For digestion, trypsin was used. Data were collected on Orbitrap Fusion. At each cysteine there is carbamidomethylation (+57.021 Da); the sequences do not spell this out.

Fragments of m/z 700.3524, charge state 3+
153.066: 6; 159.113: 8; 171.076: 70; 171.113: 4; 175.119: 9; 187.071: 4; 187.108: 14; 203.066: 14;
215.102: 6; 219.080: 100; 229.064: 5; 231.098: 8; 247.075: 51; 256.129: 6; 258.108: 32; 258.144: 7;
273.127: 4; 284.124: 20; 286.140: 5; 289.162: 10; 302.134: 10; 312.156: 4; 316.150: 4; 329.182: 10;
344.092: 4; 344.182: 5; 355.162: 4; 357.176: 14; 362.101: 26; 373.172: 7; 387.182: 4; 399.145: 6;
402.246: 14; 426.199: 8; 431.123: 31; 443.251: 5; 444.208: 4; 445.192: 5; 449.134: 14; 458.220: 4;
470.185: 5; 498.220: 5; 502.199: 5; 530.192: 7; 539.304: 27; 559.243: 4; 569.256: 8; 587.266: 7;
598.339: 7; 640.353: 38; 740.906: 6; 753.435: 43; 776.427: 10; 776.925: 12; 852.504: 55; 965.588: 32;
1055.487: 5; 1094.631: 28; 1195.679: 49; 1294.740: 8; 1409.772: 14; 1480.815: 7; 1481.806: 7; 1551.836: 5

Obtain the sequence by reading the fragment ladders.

The precursor is at m/z 700.3524, its charge is 3+, and its neutral mass is 2098.035 Da.

y series (read from the C-terminus; start 19.018, water plus a proton):
y1 175.119: +156.101 = R
y2 289.162: +114.043 = N
y3 402.246: +113.084 = L/I
y4 539.304: +137.058 = H
y5 640.353: +101.049 = T
y6 753.435: +113.082 = L/I
y7 852.504: +99.069 = V
y8 965.588: +113.084 = L/I
y9 1094.631: +129.043 = E
y10 1195.679: +101.048 = T
y11 1294.740: +99.061 = V
y12 1409.772: +115.032 = D
y13 1480.815: +71.043 = A
y14 1551.836: +71.021 = A
Taking the last y ion from MH+ leaves 547.21 = an open gap

b ions, from the N-terminus, starting at a proton (1.007):
b2 247.075: +246.068 = perhaps D + M (order unknown)
b3 362.101: +115.026 = D
b4 449.134: +87.033 = S

Across the two ladders, b 449.134 to the complement of y 1551.836: 99.08 = V

These singly charged ions give only part of the sequence: <gap 246.068>DSVAADVTELVLTHLNR. I and L are not distinguished.

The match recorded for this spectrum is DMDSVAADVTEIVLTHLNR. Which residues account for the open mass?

246.068 Da is DM, whose residues add up to 246.067.
Peptide mass: 2098.036 Da (calculated).

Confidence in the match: 99%
Peak identities: 175.119: y1 +R; 289.162: y2 +N; 402.246: y3 +L; 539.304: y4 +H; 640.353: y5 +T; 753.435: y6 +L; 852.504: y7 +V; 965.588: y8 +I; 1094.631: y9 +E; 1195.679: y10 +T; 598.339: y10++; 1294.740: y11 +V; 1409.772: y12 +D; 1480.815: y13 +A; 740.906: y13++; 1551.836: y14 +A; 776.427: y14++; 247.075: b2 +DM; 362.101: b3 +D; 449.134: b4 +S; 229.064: b2-H2O; 344.092: b3-H2O; 431.123: b4-H2O; 530.192: b5-H2O; 219.080: a2; 159.113: internal SV-CO; 171.113: internal VA; 187.071: internal AD; 187.108: internal SV; 203.066: internal DS; 215.102: internal DV; 231.098: internal TE; 258.108: internal AAD; 258.144: internal SVA; 284.124: internal DSV-H2O; 286.140: internal ADV; 302.134: internal DSV; 316.150: internal DVT; 329.182: internal SVAA; 344.182: internal TEI; 357.176: internal VAAD; 373.172: internal DSVA; 443.251: internal VTEI; 445.192: internal DVTE; 776.925: y14++ 13C; 1481.806: y13 13C